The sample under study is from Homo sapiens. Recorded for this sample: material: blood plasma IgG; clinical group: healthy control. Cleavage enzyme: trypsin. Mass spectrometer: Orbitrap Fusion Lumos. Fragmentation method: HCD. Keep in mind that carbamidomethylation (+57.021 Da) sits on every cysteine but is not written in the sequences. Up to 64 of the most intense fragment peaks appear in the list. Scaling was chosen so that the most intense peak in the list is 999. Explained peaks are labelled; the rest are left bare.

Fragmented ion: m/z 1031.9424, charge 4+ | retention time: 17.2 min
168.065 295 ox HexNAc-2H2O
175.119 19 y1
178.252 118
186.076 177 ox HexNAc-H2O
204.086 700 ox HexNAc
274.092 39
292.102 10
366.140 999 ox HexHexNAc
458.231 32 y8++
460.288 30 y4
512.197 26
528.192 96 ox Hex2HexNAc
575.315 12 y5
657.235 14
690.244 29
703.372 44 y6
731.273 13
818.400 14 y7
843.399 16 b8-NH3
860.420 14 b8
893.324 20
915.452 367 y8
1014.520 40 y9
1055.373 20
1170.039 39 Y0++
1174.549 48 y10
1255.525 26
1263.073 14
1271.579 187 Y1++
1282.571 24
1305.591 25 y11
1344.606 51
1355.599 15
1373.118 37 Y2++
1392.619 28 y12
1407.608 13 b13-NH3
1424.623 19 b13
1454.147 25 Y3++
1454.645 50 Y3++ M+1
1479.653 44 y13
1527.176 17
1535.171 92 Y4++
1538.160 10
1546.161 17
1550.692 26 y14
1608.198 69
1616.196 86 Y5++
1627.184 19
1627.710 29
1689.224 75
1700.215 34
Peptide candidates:
  GLTFQQNASSMCVPDQDTAIR with an N-glycan of about 1785 Da, composition not settled, taking the precursor as the M+1 isotope peak (prob. 90%)